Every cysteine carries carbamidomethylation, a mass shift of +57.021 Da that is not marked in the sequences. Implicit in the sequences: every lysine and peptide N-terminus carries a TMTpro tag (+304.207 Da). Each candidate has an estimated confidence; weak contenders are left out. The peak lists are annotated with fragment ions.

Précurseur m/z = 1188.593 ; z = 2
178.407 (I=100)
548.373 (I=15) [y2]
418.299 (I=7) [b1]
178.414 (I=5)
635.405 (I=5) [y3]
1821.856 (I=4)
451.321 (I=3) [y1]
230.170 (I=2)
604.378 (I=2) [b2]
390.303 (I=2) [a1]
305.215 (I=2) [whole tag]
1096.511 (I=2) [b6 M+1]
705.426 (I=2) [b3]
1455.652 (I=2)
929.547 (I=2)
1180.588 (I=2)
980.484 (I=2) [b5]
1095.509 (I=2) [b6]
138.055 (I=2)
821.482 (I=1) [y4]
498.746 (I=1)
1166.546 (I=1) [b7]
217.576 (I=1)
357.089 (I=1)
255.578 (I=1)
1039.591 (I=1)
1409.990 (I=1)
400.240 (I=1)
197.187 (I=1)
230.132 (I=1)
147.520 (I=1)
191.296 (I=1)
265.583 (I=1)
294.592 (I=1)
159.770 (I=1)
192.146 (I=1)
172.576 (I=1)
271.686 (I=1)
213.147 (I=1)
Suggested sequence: IWTCDDASSNTWSPK (prob. 0.99)
PTMs: only the fixed ones
Theoretical neutral mass: 2375.1713 Da
Organism: Homo sapiens
Observed mass: 2375.171 Da
Order not fixed by the main ion series: C4-D5, S8-T11

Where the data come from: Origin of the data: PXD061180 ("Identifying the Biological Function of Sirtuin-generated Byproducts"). The material is from Homo sapiens. Experimental condition: strain: HCT116; material: cell lysate; extract: soluble fraction after 48-58 °C heat gradient; multiplexed treatments: water control, O-acetyl-ADP-ribose, ADP-ribose, nicotinamide, NAD, AMP (1 mM each). For digestion, trypsin was used. For these measurements the instrument was Orbitrap Fusion Lumos and fragmentation was done by HCD.